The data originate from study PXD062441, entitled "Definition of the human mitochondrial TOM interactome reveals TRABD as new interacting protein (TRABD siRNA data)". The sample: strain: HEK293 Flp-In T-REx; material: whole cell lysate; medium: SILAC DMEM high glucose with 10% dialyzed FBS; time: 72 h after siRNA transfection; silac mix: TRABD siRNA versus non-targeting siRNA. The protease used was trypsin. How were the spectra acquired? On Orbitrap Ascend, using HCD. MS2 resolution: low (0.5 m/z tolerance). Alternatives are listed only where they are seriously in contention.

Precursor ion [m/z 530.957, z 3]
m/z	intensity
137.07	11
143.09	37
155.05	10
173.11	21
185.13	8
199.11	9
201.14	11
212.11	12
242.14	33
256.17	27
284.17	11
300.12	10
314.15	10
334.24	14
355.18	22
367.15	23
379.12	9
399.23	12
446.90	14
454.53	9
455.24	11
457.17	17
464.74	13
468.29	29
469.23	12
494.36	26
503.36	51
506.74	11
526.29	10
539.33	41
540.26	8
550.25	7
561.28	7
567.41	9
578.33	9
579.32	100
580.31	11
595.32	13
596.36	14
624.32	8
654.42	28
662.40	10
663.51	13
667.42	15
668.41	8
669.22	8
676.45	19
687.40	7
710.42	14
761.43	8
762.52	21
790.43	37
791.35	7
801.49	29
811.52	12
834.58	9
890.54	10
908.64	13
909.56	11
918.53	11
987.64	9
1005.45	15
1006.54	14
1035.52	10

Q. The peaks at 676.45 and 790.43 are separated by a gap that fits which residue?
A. Spacing 113.98 -> asparagine (N), residue mass 114.04.

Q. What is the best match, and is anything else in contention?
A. SLR(+10)PDPNFDALISK(+8)
Posterior probability: 99%

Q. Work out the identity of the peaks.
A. 155.05 (y1), 242.14 (y2), 355.18 (y3), 468.29 (y4), 539.33 (y5), 654.42 (y6), 801.49 (y7), 506.74 (y9²⁺), 201.14 (b2), 367.15 (b3), 579.32 (b5), 676.45 (b6), 790.43 (b7), 137.07 (y1-H2O), 561.28 (b5-H2O), 173.11 (a2), 540.26 (y5 M+1), 580.31 (b5 M+1), 791.35 (b7 M+1)

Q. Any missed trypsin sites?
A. None.

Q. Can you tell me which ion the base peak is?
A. The signal at m/z 579.32 is annotated b5: the first 5 residues (SLRPD), charge 1+.

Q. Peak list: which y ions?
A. y1, y2, y3, y4, y5, y6, y7 and y9.